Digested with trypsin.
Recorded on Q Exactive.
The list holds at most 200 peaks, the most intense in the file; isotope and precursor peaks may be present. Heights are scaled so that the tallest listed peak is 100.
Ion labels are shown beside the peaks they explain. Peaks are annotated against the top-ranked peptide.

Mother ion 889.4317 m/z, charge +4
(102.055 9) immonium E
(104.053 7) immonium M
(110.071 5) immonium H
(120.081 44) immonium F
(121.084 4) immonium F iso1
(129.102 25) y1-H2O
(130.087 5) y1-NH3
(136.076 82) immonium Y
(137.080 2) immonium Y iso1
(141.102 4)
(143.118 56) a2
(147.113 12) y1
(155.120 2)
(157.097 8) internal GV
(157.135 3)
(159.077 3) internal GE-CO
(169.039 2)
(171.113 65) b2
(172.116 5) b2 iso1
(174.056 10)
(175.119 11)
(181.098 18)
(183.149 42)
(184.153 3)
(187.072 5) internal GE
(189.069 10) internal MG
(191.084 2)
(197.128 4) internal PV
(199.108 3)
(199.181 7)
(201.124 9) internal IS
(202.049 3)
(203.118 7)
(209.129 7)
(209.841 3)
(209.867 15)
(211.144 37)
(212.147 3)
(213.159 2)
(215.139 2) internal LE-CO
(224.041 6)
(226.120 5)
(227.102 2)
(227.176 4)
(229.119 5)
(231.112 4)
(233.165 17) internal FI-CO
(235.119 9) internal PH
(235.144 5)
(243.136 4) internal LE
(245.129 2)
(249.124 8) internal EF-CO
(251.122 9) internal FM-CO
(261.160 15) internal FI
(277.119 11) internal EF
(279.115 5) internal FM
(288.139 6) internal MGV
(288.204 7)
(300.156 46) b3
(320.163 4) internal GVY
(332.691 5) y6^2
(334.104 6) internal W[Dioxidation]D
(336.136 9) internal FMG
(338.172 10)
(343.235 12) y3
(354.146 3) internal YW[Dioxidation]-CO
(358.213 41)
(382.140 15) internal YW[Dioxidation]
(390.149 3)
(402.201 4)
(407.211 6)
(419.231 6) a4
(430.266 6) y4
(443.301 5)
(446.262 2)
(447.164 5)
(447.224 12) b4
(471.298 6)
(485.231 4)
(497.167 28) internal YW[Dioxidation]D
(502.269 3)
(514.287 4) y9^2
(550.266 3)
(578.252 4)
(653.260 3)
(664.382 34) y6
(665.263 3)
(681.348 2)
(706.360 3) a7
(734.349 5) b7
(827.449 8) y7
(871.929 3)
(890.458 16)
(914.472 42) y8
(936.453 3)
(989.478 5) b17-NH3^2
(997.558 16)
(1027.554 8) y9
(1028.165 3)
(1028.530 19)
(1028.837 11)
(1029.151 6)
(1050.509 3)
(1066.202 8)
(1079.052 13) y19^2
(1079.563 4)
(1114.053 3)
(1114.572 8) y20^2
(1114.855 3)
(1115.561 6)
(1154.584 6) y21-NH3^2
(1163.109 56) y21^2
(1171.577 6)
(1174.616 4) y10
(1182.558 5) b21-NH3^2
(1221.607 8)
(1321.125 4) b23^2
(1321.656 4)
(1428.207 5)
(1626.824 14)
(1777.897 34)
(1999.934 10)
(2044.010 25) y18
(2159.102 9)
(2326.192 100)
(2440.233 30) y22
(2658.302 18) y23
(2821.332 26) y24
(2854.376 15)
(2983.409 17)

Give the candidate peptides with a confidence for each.
1) GLEFMGVYW[Dioxidation]DPALNNVRGEEAFISYPHSPVK [85%]

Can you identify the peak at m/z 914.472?
Assignment for m/z 914.472: y8, i.e. the last 8 residues (SYPHSPVK), charge 1+.

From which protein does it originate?
Acetate kinase (ackA, P37877), residues 344 to 374.

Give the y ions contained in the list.
y1, y3, y4, y6, y7, y8, y9, y10, y18, y19, y20, y21, y22, y23 and y24.